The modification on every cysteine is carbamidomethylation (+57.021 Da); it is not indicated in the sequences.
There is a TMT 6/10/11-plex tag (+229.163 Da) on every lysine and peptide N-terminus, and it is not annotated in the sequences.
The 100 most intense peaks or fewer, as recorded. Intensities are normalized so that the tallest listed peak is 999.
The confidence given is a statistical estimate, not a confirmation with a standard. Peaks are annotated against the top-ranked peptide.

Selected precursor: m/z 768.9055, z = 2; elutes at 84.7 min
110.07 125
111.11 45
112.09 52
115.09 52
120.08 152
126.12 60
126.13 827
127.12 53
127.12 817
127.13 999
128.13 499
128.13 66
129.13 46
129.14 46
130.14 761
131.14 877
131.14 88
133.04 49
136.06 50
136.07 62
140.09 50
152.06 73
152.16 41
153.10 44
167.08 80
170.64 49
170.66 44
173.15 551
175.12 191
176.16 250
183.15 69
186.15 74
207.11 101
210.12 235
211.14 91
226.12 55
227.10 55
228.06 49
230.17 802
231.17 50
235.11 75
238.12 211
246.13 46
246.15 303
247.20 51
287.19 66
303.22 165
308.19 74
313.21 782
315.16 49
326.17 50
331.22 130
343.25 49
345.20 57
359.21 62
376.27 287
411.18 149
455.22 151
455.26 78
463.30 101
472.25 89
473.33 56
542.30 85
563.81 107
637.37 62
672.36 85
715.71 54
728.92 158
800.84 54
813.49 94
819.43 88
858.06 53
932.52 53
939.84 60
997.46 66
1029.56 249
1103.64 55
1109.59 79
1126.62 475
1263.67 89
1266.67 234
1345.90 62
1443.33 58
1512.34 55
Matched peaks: 112.09 -> R-NH3 immonium, 120.08 -> F immonium, 126.12 -> tag reporter, 126.13 -> tag reporter, 127.12 -> tag reporter, 127.12 -> tag reporter, 127.13 -> tag reporter, 128.13 -> tag reporter, 128.13 -> tag reporter, 129.13 -> tag reporter, 129.14 -> tag reporter, 130.14 -> tag reporter, 131.14 -> tag reporter, 131.14 -> tag reporter, 175.12 -> y1, 230.17 -> whole tag, 231.17 -> whole tag isotope, 246.15 -> y2, 308.19 -> PPL internal, 411.18 -> b1, 455.22 -> y4-NH3, 455.26 -> PPLF internal, 472.25 -> y4, 542.30 -> PPLFS internal, 563.81 -> y10(2+), 672.36 -> y6, 819.43 -> y7, 932.52 -> y8, 1029.56 -> y9, 1109.59 -> y10-NH3, 1126.62 -> y10
Sequences that fit: {"T(+79.97)PPLFSLPEAR": "99%"}
Chemical formula: C65[13C]4H111N15[15N]O21P | Monoisotopic mass: 1535.7952 Da | Precursor mass error: +0.8 ppm | Matched intensity: 60% | Cleavages seen: 8 of 10 | Protein: THO complex subunit 1 (THOC1, Q96FV9) | Protein positions: 4-14 | Protein's organism: Homo sapiens

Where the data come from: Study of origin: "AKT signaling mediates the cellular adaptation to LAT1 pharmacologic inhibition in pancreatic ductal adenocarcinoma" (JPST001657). Source organism: Homo sapiens. The protease here was trypsin. Run on Q Exactive.